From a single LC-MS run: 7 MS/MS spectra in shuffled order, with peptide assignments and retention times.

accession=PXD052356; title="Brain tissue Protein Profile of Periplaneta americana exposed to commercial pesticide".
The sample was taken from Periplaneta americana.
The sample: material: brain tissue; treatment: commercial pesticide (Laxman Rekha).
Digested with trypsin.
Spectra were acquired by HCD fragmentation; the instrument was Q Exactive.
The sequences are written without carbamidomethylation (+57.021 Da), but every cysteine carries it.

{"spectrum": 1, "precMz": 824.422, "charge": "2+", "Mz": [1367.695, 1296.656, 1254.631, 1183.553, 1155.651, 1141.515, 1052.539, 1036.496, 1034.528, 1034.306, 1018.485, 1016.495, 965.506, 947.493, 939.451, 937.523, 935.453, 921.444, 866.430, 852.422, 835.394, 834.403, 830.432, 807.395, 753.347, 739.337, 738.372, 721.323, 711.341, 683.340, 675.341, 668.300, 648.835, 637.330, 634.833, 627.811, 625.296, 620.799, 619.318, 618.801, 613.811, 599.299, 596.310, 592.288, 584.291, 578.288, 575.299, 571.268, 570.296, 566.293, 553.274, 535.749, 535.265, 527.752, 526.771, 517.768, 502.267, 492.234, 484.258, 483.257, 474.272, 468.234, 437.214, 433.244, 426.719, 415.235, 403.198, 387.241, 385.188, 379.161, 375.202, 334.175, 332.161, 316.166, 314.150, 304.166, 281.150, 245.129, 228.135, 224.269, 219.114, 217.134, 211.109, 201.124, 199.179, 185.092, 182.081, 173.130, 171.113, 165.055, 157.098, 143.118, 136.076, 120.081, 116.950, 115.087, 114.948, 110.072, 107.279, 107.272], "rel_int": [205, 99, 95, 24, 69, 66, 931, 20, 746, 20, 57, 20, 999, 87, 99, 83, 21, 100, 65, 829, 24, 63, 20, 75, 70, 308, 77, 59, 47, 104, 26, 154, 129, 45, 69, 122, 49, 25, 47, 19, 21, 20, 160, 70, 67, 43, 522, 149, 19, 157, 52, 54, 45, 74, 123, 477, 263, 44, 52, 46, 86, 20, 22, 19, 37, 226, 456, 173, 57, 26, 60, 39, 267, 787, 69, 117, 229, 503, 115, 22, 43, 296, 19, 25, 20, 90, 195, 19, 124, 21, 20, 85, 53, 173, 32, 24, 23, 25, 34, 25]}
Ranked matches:
1. VQTSHDALISPFAVY, 99%
Ion assignments:
imm H	110.072
imm F	120.081
imm Y	136.076
internal AV-CO	143.118
internal SP-CO	157.098
internal AV	171.113
internal IS-CO	173.130
y1	182.081
internal SP	185.092
internal IS	201.124
b2-NH3	211.109
internal PF-CO	217.134
internal FA	219.114
b2	228.135
internal PF	245.129
y2	281.150
internal SPF-H2O	314.150
internal PFA	316.166
internal SPF	332.161
y3-H2O	334.175
internal SPFA	403.198
internal PFAV	415.235
b8 2+	426.719
internal HDAL	437.214
b9 2+	483.257
b10-H2O 2+	517.768
b10 2+	526.771
b5-H2O	535.265
b5	553.274
b11-H2O 2+	566.293
b11 2+	575.299
y5	596.310
b12 2+	648.835
b6	668.300
b13-H2O 2+	675.341
y6	683.340
a7	711.341
b7-H2O	721.323
b7	739.337
b8-NH3	835.394
b8	852.422
b9-H2O	947.493
b9	965.506
b10-H2O	1034.528
b10	1052.539
b12	1296.656
b13	1367.695
Elution time: 41.1 minutes

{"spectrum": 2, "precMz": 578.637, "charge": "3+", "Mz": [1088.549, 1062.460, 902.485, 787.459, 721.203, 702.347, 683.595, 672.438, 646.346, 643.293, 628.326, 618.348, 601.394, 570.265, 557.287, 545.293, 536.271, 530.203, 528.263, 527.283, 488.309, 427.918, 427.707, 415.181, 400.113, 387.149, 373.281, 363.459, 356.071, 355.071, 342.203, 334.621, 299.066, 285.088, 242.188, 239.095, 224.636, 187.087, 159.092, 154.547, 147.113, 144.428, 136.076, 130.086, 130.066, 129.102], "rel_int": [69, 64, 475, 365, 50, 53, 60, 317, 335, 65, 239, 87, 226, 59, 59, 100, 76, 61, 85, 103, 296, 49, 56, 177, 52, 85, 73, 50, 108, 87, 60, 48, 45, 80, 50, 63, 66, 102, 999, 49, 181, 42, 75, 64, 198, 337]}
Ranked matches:
1. KLSDTTWDDAIDLIK, 99%
Ion assignments:
y1-H2O	129.102
y1-NH3	130.086
y1	147.113
imm W	159.092
b2	242.188
internal IDL	342.203
y3	373.281
internal DDAI	415.181
y4	488.309
b5-H2O	527.283
b5-NH3	528.263
y9-NH3 2+	536.271
b5	545.293
y5	601.394
a6	618.348
b6-H2O	628.326
b6	646.346
y6	672.438
y7	787.459
y8	902.485
y9	1088.549
Elution time: 40.4 minutes

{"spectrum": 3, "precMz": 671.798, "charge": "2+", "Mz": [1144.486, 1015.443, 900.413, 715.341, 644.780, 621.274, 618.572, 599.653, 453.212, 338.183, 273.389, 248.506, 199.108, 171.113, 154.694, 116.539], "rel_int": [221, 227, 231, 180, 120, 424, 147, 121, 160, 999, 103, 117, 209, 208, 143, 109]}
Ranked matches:
1. TPEDGQYVDYR, 99%
Ion assignments:
a2	171.113
b2	199.108
y2	338.183
y3	453.212
y10 2+	621.274
y5	715.341
y7	900.413
y8	1015.443
y9	1144.486
Elution time: 20.5 minutes

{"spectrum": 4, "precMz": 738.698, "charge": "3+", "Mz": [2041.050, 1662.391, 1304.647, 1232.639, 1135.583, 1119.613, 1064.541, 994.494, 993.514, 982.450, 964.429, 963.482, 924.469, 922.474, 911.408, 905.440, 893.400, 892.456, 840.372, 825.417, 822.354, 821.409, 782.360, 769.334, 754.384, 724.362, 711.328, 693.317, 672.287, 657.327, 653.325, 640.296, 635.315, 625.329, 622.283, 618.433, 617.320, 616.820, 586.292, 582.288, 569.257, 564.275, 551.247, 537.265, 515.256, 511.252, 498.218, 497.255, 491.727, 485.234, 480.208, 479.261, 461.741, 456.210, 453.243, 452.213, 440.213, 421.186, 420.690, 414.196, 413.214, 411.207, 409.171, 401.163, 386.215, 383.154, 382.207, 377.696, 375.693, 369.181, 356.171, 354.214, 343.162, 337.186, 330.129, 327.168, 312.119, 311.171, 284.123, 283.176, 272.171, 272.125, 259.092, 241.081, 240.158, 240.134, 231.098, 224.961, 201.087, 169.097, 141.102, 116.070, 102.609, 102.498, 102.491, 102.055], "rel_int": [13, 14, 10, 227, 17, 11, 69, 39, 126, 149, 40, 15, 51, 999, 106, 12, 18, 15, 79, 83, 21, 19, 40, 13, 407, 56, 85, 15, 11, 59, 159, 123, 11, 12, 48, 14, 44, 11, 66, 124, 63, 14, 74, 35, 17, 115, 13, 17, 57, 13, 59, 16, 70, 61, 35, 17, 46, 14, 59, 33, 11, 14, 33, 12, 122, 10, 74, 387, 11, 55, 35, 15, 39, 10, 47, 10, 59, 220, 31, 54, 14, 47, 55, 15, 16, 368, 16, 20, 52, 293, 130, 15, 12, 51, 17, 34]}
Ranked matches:
1. EEAPAAAAEAAPAAAPAPAAEPNR, 99%
Ion assignments:
a1	102.055
internal AP-CO	141.102
internal AP	169.097
internal EA	201.087
a2	231.098
internal APA	240.134
b2-H2O	241.081
b2	259.092
internal AAE	272.125
internal APAA	311.171
b3-H2O	312.119
b3	330.129
internal APAP	337.186
internal AAAE	343.162
y7-NH3 2+	369.181
y7 2+	377.696
internal PAAAA	382.207
y3	386.215
b4-H2O	409.171
y8 2+	413.214
y9 2+	461.741
internal PAAAPA	479.261
b5-H2O	480.208
y10 2+	497.255
b5	498.218
internal PAAAAE	511.252
y4	515.256
internal PAPAAE	537.265
b6-H2O	551.247
b6	569.257
y5	586.292
y13 2+	616.820
b7-H2O	622.283
b7	640.296
y6	657.327
b8-H2O	693.317
b8	711.328
y7	754.384
b9-H2O	822.354
y8	825.417
b9	840.372
b10-H2O	893.400
y9-NH3	905.440
b10	911.408
y9	922.474
b11-H2O	964.429
b11	982.450
y10	993.514
y11	1064.541
y12	1135.583
y13	1232.639
Elution time: 23.7 minutes

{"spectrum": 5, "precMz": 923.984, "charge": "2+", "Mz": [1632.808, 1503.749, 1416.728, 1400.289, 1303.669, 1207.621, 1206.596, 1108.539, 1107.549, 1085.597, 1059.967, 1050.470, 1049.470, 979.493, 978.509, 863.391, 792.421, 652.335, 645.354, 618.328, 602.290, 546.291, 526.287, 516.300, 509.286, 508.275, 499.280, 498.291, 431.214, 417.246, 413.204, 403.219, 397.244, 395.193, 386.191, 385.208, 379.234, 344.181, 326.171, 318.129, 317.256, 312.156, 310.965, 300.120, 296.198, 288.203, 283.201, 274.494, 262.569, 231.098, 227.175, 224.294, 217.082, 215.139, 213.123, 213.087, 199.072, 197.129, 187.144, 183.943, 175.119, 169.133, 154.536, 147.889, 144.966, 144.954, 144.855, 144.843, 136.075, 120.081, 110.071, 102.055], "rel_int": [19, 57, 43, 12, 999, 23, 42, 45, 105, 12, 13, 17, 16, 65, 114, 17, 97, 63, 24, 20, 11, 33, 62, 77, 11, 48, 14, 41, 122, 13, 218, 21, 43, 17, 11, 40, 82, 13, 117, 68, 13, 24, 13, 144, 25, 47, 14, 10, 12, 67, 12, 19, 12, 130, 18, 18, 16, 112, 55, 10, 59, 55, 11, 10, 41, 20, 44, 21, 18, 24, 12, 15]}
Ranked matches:
1. ITESLPVEWFVEELR, 99%
Ion assignments:
imm E	102.055
imm F	120.081
y1	175.119
a2	187.144
b2-H2O	197.129
internal ES-H2O	199.072
internal TE-H2O	213.087
b2	215.139
internal ES	217.082
internal TE	231.098
y2	288.203
internal TES-H2O	300.120
internal TES	318.129
b3-H2O	326.171
b3	344.181
internal SLPV	397.244
a4	403.219
b4-H2O	413.204
y3	417.246
b4	431.214
b5-H2O	526.287
y4	546.291
y5	645.354
y10 2+	652.335
y6	792.421
y7	978.509
y8	1107.549
y9	1206.596
y10	1303.669
y11	1416.728
y13	1632.808
Elution time: 47.7 minutes

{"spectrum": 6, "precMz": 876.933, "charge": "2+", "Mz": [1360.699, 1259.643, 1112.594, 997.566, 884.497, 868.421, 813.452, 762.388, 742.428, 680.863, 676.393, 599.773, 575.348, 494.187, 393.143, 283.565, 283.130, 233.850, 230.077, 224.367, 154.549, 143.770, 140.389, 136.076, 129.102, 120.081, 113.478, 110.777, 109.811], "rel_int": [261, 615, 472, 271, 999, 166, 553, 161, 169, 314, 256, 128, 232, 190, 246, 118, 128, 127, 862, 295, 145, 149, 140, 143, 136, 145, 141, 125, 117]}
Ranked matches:
1. DNYTFDIAHTSVLTR, 99%
Ion assignments:
imm F	120.081
imm Y	136.076
b2	230.077
b3	393.143
b4	494.187
y5	575.348
y6	676.393
y12 2+	680.863
y13 2+	762.388
y7	813.452
parent-NH3 2+	868.421
y8	884.497
y9	997.566
y10	1112.594
y11	1259.643
y12	1360.699
Elution time: 35.7 minutes

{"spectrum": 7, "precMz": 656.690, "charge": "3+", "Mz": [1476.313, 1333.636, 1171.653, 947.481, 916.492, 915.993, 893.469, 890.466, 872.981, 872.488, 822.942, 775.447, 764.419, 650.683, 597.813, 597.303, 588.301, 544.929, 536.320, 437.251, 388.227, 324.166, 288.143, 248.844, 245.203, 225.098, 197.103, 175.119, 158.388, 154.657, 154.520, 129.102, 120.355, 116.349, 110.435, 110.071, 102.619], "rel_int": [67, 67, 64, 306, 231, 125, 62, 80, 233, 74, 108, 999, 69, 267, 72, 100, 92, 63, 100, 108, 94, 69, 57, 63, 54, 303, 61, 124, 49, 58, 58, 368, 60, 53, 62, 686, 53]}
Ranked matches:
1. HSVIVVEEKGDPEFVKR, 99%
Ion assignments:
imm H	110.071
y1	175.119
a2	197.103
b2	225.098
b3	324.166
y6 2+	388.227
b4	437.251
b5	536.320
b11-H2O 2+	588.301
b11 2+	597.303
parent-H2O 3+	650.683
b7	764.419
y6	775.447
y14 2+	822.942
y15 2+	872.488
y7	890.466
b8	893.469
y16 2+	915.993
y16 2+ iso1	916.492
y8	947.481
Elution time: 17.9 minutes